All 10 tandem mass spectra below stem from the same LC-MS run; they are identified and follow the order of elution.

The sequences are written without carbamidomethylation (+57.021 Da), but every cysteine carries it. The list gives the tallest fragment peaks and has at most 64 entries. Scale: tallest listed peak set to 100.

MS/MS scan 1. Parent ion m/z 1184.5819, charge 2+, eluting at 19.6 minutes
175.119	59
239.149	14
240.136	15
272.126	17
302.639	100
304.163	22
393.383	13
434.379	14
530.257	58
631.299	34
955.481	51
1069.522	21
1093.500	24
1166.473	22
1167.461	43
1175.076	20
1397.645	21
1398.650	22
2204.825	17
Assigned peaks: 175.119 y1 +R, 304.163 y2 +E, 530.257 y4 +PE, 631.299 y5 +T, 955.481 y8 +PNI, 1069.522 y9 +N, 1397.645 y12 +AQE, 239.149 b2-18, 240.136 b2-17, 1175.076 parent-18(2+), 1398.650 y12 isotope
Suggested sequence: QKAEAVNTQAQENPNITPEER via the M+1 peak
Estimated probability: 0.90
Chemical formula: C97H159N31O38
Calculated mass: 2366.1462 Da
Neutral mass: 2367.149 Da (M+1 peak)

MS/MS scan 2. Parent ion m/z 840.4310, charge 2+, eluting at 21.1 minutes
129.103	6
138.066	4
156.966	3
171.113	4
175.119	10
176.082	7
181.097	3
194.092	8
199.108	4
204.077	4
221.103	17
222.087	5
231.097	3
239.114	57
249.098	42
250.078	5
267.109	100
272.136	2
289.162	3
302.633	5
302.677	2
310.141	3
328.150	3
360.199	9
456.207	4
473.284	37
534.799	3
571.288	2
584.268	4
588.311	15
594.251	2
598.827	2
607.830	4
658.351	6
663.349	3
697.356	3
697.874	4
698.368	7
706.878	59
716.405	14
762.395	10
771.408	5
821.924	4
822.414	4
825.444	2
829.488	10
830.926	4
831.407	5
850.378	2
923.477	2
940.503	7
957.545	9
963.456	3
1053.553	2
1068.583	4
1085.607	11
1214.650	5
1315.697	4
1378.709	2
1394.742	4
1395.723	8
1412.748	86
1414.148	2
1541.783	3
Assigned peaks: 175.119 y1 +R, 289.162 y2 +N, 360.199 y3 +A, 473.284 y4 +I, 588.311 y5 +D, 716.405 y6 +K, 829.488 y7 +L, 957.545 y8 +Q, 1085.607 y9 +Q, 1214.650 y10 +E, 607.830 y10(2+), 1315.697 y11 +T, 658.351 y11(2+), 1412.748 y12 +P, 706.878 y12(2+), 1541.783 y13 +E, 267.109 b2 +HE, 594.251 b5 +PTE, 963.456 b8 +QQL, 272.136 y2-17, 571.288 y5-17, 1068.583 y9-17, 534.799 y9-17(2+), 598.827 y10-18(2+), 1394.742 y12-18, 1395.723 y12-17, 697.874 y12-18(2+), 698.368 y12-17(2+), 762.395 y13-18(2+), 249.098 b2-18, 239.114 a2, 830.926 parent-18(2+), 171.113 int(PT-28), 181.097 int(PT-18), 199.108 int(PT), 231.097 int(TE), 310.141 int(EPT-18), 328.150 int(EPT), 456.207 int(PTEQ), 584.268 int(PTEQQ), 697.356 int(PTEQQL)
Suggested sequence: HEPTEQQLKDIANR via the M+1 peak
Estimated probability: 0.99
Chemical formula: C70H115N23O25
Calculated mass: 1677.8434 Da
Neutral mass: 1678.847 Da (M+1 peak)

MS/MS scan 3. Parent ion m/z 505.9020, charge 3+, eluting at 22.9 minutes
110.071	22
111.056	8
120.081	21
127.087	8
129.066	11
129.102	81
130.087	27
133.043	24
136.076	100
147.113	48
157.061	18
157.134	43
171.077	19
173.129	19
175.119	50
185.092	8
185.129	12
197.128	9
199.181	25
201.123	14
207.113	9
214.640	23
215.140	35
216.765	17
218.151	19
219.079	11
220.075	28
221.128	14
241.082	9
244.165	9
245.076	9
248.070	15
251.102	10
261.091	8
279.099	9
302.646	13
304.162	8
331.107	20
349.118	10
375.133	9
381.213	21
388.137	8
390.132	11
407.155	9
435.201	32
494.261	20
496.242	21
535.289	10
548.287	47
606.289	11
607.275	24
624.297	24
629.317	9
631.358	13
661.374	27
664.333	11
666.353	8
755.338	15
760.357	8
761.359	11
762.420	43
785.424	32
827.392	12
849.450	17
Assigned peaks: 147.113 y1 +K, 218.151 y2 +A, 381.213 y3 +Y, 496.242 y4 +D, 624.297 y5 +Q, 755.338 y6 +M, 629.317 b5, 760.357 b6 +M, 129.102 y1-18, 130.087 y1-17, 201.123 y2-17, 606.289 y5-18, 607.275 y5-17, 375.133 int(MQD), 388.137 int(EEE), 390.132 int(EEM), 407.155 int(QDY), 136.076 Y immonium, 761.359 b6 isotope
Suggested sequence: IKEEEMMQDYAK via the M+1 peak
Estimated probability: 0.99
Chemical formula: C64H103N15O23S2
Calculated mass: 1513.6793 Da
Neutral mass: 1514.684 Da (M+1 peak)

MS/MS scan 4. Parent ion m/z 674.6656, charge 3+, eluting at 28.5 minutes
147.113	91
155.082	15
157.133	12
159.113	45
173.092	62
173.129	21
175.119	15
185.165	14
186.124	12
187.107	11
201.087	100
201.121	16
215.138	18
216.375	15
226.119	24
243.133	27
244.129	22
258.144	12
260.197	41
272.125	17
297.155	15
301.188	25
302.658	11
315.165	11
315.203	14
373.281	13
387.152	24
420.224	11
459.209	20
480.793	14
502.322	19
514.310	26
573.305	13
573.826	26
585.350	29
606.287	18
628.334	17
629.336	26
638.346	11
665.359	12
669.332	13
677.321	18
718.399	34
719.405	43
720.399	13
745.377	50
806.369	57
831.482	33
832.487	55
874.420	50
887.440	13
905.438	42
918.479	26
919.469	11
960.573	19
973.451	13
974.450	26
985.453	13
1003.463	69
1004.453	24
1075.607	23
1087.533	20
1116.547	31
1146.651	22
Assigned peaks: 147.113 y1 +K, 301.188 y3 +PG, 514.310 y5 +GR, 585.350 y6 +A, 745.377 y7 +C, 874.420 y8 +E, 1003.463 y9 +E, 1116.547 y10 +I, 420.224 b4, 606.287 b6 +DA, 677.321 b7 +A, 806.369 b8 +E, 905.438 b9 +V, 186.124 y2-18, 187.107 y2-17, 985.453 y9-18, 272.125 int(AAE), 387.152 int(DAAE)
Suggested sequence: SGKFDAAEVIEECAGRPGK via the M+1 peak
Estimated probability: 0.99
Chemical formula: C85H137N25O30S
Calculated mass: 2019.9684 Da
Neutral mass: 2020.975 Da (M+1 peak)

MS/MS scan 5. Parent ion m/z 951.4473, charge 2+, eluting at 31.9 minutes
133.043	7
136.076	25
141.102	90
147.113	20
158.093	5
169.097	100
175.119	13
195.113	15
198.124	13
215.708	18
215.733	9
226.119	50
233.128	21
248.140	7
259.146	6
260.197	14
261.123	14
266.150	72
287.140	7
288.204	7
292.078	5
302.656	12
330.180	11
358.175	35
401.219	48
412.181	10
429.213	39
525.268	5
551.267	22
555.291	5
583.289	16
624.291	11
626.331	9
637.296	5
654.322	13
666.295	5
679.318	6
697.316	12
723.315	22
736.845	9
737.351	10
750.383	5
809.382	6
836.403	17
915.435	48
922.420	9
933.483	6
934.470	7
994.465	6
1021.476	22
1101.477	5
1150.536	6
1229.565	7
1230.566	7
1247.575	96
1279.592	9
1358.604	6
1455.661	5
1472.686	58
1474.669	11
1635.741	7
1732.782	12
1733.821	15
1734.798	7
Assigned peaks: 147.113 y1 +K, 260.197 y2 +L, 551.267 y4 +CM, 666.295 y5 +D, 723.315 y6 +G, 836.403 y7 +L, 1021.476 y9 +GQ, 1247.575 y11 +PE, 624.291 y11(2+), 1472.686 y13 +PQ, 736.845 y13(2+), 1635.741 y14 +Y, 915.435 y16(2+) +PP, 169.097 b2 +AP, 266.150 b3 +P, 429.213 b4 +Y, 654.322 b6 +PQ, 1229.565 y11-18, 1358.604 y12-17, 679.318 y12-18(2+), 1455.661 y13-17, 248.140 b3-18, 637.296 b6-17, 141.102 a2, 401.219 a4, 626.331 a6, 195.113 int(PP), 198.124 int(PQ-28), 226.119 int(PQ), 233.128 int(PY-28), 261.123 int(PY), 292.078 int(CM), 358.175 int(PPY), 412.181 int(QPEG), 525.268 int(PEGQL), 583.289 int(PPYPQ), 133.043 C(cam) immonium, 136.076 Y immonium, 737.351 y13(2+) isotope, 1230.566 y11-18 isotope
Suggested sequence: APPYPQPEGQLGDCMLK via the M+1 peak
Estimated probability: 0.99
Chemical formula: C83H129N21O26S2
Calculated mass: 1899.8859 Da
Neutral mass: 1900.880 Da (M+1 peak)

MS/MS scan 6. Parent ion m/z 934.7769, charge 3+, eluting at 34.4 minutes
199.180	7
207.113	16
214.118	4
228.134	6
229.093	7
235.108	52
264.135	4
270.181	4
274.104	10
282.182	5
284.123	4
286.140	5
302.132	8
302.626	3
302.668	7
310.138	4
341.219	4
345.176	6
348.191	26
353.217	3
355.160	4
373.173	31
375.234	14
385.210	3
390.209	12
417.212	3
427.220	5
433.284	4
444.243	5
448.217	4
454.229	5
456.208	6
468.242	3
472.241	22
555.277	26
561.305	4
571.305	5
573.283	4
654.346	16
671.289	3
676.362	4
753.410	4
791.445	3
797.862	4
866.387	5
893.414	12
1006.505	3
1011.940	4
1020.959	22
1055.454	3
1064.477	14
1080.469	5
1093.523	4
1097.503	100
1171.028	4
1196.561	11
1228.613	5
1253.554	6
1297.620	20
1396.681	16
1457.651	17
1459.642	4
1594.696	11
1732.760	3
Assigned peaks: 375.234 y3 +VTR, 676.362 y6 +SVD, 893.414 y8 +GC, 1006.505 y9 +I, 1093.523 y10 +S, 1253.554 y11 +C, 1457.651 y13 +GF, 1594.696 y14 +H, 797.862 y14(2+), 866.387 y15(2+) +H, 1020.959 y18(2+) +PPD, 1064.477 y19(2+) +S, 1171.028 y21(2+) +NV, 235.108 b2 +YA, 348.191 b3 +L, 1011.940 y18-18(2+), 1055.454 y19-18(2+), 207.113 a2, 284.123 int(SVD-18), 302.132 int(SVD), 310.138 int(PPD), 341.219 int(LIN)
Suggested sequence: YALINVSPPDHHGFCSIGCSVDVTR via the M+1 peak
Estimated probability: 0.99
Chemical formula: C121H185N35O38S2
Calculated mass: 2800.3061 Da
Neutral mass: 2801.309 Da (M+1 peak)

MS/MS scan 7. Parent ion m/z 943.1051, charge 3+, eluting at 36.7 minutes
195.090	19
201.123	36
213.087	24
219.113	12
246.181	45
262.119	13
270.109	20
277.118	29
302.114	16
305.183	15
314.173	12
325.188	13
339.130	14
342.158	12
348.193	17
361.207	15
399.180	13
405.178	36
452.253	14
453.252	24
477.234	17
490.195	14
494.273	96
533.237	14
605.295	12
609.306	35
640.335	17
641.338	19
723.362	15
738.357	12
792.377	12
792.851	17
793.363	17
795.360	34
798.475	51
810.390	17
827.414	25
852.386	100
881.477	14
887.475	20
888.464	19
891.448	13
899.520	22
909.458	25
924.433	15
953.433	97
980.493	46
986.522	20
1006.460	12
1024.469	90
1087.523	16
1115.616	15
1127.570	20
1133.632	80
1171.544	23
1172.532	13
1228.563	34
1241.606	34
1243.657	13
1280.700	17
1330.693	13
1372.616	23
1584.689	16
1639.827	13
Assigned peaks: 494.273 y4, 795.360 y7 +GED, 852.386 y8 +G, 953.433 y9 +T, 1024.469 y10 +A, 1171.544 y11 +F, 1228.563 y12 +G, 1372.616 y14 +GS, 1584.689 y16 +PD, 792.851 y16(2+), 195.090 b2 +GH, 342.158 b3 +F, 399.180 b4 +G, 609.306 b6 +PI, 723.362 b7 +N, 810.390 b8 +S, 909.458 b9 +V, 980.493 b10 +A, 1127.570 b11 +F, 1241.606 b12 +N, 1006.460 y10-18, 792.377 b8-18, 793.363 b8-17, 891.448 b9-18, 213.087 int(PD), 219.113 int(AF), 262.119 int(FN), 270.109 int(PDG), 325.188 int(PIN)
Suggested sequence: GHFGPINSVAFNPDGSGFATGGEDGYVR via the M+2 peak
Estimated probability: 0.99
Chemical formula: C125H177N35O41
Calculated mass: 2824.2841 Da
Neutral mass: 2826.293 Da (M+2 peak)

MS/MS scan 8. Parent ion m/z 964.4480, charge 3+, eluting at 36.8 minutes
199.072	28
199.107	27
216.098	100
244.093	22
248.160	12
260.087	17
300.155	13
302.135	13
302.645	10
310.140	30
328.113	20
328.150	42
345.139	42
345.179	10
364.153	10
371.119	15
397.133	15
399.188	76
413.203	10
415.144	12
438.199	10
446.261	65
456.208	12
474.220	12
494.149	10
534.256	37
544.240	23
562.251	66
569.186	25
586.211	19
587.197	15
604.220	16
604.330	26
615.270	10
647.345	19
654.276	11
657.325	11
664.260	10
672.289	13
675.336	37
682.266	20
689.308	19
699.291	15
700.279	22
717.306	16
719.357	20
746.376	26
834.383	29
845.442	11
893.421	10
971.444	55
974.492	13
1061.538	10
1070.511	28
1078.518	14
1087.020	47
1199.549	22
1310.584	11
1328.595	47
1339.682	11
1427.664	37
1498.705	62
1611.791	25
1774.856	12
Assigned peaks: 248.160 y2 +TK, 446.261 y4 +PT, 604.330 y6 +GT, 719.357 y7 +D, 834.383 y8 +D, 971.444 y9 +H, 1070.511 y10 +V, 1199.549 y11 +E, 1328.595 y12 +E, 1427.664 y13 +V, 1498.705 y14 +A, 1611.791 y15 +I, 1774.856 y16 +Y, 1087.020 y20(2+), 216.098 b2 +TN, 345.139 b3 +E, 604.220 b6 +SDG, 717.306 b7 +I, 1310.584 y12-18, 199.072 b2-17, 328.113 b3-17, 415.144 b4-17, 586.211 b6-18, 587.197 b6-17, 699.291 b7-18, 700.279 b7-17, 689.308 a7, 199.107 int(PT), 244.093 int(NE), 260.087 int(SDG), 300.155 int(AVE), 302.135 int(TEA), 310.140 int(PTE-18), 328.150 int(PTE), 364.153 int(EAY), 399.188 int(PTEA), 562.251 int(PTEAY), 675.336 int(PTEAYI)
Suggested sequence: TNESDGIPTEAYIAVEEVHDDGTPTTK via the M+2 peak
Estimated probability: 0.99
Chemical formula: C122H189N31O50
Calculated mass: 2888.3200 Da
Neutral mass: 2890.322 Da (M+2 peak)

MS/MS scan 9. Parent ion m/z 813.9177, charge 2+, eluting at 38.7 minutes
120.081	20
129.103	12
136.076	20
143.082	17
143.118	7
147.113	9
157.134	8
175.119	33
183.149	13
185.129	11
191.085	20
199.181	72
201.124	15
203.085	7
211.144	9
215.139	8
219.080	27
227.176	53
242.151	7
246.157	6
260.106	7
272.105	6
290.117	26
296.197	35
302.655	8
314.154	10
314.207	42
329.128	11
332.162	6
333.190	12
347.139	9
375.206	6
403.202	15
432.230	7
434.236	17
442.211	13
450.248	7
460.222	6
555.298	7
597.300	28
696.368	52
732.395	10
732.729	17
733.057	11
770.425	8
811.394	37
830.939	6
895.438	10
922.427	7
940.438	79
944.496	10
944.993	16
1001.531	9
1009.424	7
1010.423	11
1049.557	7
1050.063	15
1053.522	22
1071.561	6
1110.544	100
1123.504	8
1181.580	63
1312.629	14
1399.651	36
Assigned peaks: 175.119 y1 +R, 246.157 y2 +A, 333.190 y3 +S, 434.236 y4 +T, 597.300 y5 +Y, 696.368 y6 +V, 811.394 y7 +D, 940.438 y8 +E, 1053.522 y9 +I, 1110.544 y10 +G, 1181.580 y11 +A, 1312.629 y12 +M, 1399.651 y13 +S, 227.176 b2 +LL, 314.207 b3 +S, 922.427 y8-18, 296.197 b3-18, 555.298 b6-18, 199.181 a2, 191.085 int(SM-28), 201.124 int(LS), 203.085 int(MA), 219.080 int(SM), 242.151 int(AGI), 260.106 int(MAG), 272.105 int(SMA-18), 290.117 int(SMA), 314.154 int(LSM-18), 332.162 int(LSM), 347.139 int(SMAG), 403.202 int(LSMA), 136.076 Y immonium
Suggested sequence: LLSMAGIEDVYTSAR via the M+1 peak
Estimated probability: 0.99
Chemical formula: C70H116N18O24S
Calculated mass: 1624.8131 Da
Neutral mass: 1625.821 Da (M+1 peak)

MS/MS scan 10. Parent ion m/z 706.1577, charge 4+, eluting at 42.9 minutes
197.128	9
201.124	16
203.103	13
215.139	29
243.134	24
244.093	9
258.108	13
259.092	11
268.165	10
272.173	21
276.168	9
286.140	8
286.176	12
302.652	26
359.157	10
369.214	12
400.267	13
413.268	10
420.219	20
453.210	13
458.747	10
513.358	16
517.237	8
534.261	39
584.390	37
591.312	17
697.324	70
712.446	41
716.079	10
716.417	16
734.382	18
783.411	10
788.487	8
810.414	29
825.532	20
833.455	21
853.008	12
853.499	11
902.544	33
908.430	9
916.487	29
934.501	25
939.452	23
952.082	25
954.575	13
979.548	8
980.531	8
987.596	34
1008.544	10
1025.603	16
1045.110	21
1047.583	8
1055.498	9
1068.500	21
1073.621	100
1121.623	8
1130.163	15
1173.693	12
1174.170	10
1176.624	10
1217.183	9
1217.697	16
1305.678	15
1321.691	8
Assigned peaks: 272.173 y2 +PR, 400.267 y3 +K, 584.390 y5 +AL, 712.446 y6 +Q, 825.532 y7 +I, 413.268 y7(2+), 954.575 y8 +E, 1025.603 y9 +A, 788.487 y14(2+), 853.008 y15(2+) +E, 902.544 y16(2+) +V, 952.082 y17(2+) +V, 987.596 y18(2+) +A, 1045.110 y19(2+) +D, 1073.621 y20(2+) +G, 716.079 y20(3+), 1130.163 y21(2+) +I, 1217.183 y23(2+) +SS, 286.176 b3 +ALT, 268.165 b3-18, 369.214 b4-18, 197.128 int(LT-18), 201.124 int(SI), 203.103 int(TT), 215.139 int(LT), 243.134 int(EI), 244.093 int(GDA), 286.140 int(IGD), 716.417 y20(3+) isotope
Suggested sequence: ALTTSSIGDAVVERPALLAEIQALKPR via the M+2 peak
Estimated probability: 0.99
Chemical formula: C124H215N35O39
Calculated mass: 2818.5916 Da
Neutral mass: 2820.602 Da (M+2 peak)

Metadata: Sample from Echinococcus multilocularis. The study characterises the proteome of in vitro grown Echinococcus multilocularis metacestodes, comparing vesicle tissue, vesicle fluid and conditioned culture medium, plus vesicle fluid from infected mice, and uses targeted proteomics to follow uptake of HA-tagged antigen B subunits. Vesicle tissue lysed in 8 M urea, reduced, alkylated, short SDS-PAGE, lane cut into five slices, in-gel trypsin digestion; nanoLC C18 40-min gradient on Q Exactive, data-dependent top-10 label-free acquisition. Conditions of this sample: material: metacestode vesicle tissue; method: nanoLC C18, Q Exactive, data-dependent label-free. The protease here was trypsin. Spectra were acquired by HCD fragmentation.